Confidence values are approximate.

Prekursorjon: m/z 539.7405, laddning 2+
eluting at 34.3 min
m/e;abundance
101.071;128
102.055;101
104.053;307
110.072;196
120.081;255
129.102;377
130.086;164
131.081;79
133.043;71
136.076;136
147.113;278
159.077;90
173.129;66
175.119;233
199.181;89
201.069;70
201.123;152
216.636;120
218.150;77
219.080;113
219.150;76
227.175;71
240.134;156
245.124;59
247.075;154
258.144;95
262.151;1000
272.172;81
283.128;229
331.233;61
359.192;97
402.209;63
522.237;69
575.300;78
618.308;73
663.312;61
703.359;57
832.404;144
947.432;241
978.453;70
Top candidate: MDEQEDLAK (confidence 99%)
Theoretical neutral mass: 1077.4648 Da; Backbone bonds with an ion: 7 of 8; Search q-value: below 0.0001; Residues whose order the peaks leave open: E5-D6
Labelled peaks:
y1 147.113
y2 218.150
y3 331.233
y5 575.300
y6 703.359
y7 832.404
y8 947.432
b2 247.075
y1-H2O 129.102
y1-NH3 130.086
y2-NH3 201.123
a2 219.080
imm Q 101.071
imm E 102.055
imm M 104.053

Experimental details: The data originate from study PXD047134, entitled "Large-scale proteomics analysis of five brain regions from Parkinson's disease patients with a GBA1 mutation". organism=Homo sapiens. Non-targeted proteomics of post-mortem brain tissue from Parkinson's disease patients with a GBA1 mutation, idiopathic Parkinson's disease patients and matched controls. The study asks how protein levels and pathways differ between these groups across five brain regions. Conditions of this sample: material: brain tissue; clinical group: idiopathic Parkinson's disease. For digestion, trypsin was used. Instrument and fragmentation method: Q Exactive HF, HCD.